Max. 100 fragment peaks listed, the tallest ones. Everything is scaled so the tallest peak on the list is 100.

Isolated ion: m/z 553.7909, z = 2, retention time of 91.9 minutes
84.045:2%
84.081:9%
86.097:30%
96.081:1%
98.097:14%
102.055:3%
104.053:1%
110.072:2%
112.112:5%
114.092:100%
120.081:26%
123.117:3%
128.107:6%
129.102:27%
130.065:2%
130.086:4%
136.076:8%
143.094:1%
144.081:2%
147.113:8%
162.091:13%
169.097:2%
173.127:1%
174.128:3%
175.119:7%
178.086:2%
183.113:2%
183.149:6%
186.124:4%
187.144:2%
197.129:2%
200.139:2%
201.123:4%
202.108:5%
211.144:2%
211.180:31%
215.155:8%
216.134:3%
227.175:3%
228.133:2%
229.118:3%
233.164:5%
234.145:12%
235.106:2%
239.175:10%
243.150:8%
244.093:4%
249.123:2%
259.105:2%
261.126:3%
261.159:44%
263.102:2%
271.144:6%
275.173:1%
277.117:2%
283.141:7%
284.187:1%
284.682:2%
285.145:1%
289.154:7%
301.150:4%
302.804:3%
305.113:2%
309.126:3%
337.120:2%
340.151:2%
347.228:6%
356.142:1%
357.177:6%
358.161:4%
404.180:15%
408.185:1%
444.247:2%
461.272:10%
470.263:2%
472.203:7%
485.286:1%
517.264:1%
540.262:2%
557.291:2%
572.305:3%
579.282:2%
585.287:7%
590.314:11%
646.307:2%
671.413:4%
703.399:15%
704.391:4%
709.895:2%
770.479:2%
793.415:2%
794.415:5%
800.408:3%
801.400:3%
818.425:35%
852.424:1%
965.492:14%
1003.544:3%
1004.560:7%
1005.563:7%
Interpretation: [Acetyl]-VFDLENLSK 80%
Neutral mass: 1105.567 Da
Peak assignments:
E-H2O immonium: 84.05
K-NH3 immonium: 84.08
L/I immonium: 86.10
E immonium: 102.06
a1: 114.09
F immonium: 120.08
y1-H2O: 129.10
y1-NH3: 130.09
y1: 147.11
int. LS-CO: 173.13
int. LS-H2O: 183.11
int. NL-CO: 200.14
int. LS: 201.12
y2-H2O: 216.13
int. NL: 228.13
int. DL: 229.12
y2: 234.15
int. FD-CO: 235.11
int. EN: 244.09
a2: 261.16
int. FD: 263.10
b2-H2O: 271.14
b2: 289.15
int. DLE-H2O: 340.15
y3: 347.23
int. LEN: 357.18
int. DLE: 358.16
b3: 404.18
y4-NH3: 444.25
y4: 461.27
int. LENL: 470.26
int. DLEN: 472.20
b4: 517.26
y5-H2O: 572.31
y5: 590.31
b5: 646.31
y6: 703.40
y7-H2O: 800.41
y7-NH3: 801.40
y7: 818.43
y8: 965.49

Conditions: Organism: Mus musculus. Sample conditions: strain: C57BL/6; material: jejunum enterocytes. Proteins were digested with trypsin. The peptide ions were fragmented by HCD.